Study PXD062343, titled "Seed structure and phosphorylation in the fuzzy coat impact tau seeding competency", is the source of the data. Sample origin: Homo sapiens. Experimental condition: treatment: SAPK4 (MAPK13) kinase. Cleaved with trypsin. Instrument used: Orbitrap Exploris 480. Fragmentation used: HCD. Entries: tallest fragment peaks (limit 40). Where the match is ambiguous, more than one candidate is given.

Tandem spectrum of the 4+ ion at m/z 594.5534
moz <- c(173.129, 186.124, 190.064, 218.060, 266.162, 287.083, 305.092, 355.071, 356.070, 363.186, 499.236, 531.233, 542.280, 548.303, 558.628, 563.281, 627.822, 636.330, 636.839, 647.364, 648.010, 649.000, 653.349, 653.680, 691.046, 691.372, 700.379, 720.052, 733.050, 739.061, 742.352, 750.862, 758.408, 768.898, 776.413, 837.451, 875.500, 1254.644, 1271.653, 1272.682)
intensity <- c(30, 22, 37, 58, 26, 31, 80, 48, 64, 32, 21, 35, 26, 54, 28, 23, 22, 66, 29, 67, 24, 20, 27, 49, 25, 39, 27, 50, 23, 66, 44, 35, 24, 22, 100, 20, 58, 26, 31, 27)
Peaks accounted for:
ion	m/z
y3+ +SEK	363.186
y4+ +K[Carbamidomethyl]	548.303
y5+ +V	647.364
y6+ +E	776.413
y7+ +V	875.500
y12+	1271.653
y12++	636.330
y13++ +K	700.379
y14++ +H	768.898
y15++ +H	837.451
y15+++	558.628
y18+++ +GNI	653.349
y19+++ +L	691.046
y20+++ +S	720.052
y21+++ +G	739.061
b2+ +C[Carbamidomethyl]G	218.060
b3+ +S	305.092
b15++	750.862
y6-H2O+	758.408
y12-NH3+	1254.644
y12-NH3++	627.822
y13-H2O++	691.372
b3-H2O+	287.083
b15-NH3++	742.352
a2+	190.064
int HK	266.162
y18+++ isotope	653.680
Putative peptide: C[Carbamidomethyl]GSLGNIHHKPGGGQVEVK[Carbamidomethyl]SEK, 80% or C[Carbamidomethyl]GSLGNIHHKPGGGQVEVKSE[Carbamidomethyl]K, 5%
Localization is not certain.
Protein match: Microtubule-associated protein tau (MAPT, P10636)
Position in protein: 639-660
Neutral mass: 2374.184 Da